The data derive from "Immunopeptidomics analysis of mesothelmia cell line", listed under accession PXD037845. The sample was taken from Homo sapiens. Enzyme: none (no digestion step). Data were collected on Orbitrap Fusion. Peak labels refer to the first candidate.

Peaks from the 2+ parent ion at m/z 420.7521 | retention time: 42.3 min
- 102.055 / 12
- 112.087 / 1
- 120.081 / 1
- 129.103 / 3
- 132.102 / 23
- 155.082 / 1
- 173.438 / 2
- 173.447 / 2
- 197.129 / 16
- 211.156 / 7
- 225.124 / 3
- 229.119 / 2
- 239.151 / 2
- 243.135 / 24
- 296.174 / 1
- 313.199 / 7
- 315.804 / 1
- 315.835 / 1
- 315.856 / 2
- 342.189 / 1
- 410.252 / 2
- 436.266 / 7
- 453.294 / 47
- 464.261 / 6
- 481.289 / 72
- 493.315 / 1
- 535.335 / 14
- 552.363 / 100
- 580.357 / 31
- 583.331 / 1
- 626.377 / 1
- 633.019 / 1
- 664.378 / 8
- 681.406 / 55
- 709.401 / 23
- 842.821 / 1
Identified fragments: 102.055 is Imm-E; 112.087 is Imm-R-NH3; 132.102 is y1; 239.151 is b2-NH3; 243.135 is y2-H2O; 296.174 is b3-NH3; 313.199 is b3; 410.252 is b4; 453.294 is a5; 464.261 is b5-NH3; 481.289 is b5; 552.363 is a6; 580.357 is b6; 681.406 is a7; 709.401 is b7
First choice: RVGPAVEL (prob. 0.99)
Mods: none
Monoisotopic mass: 839.4865 Da
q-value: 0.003
Source protein: Atrial natriuretic peptide receptor 1 (NPR1, P16066)
Observed mass: 839.490 Da
Order taken from the database: R1-G3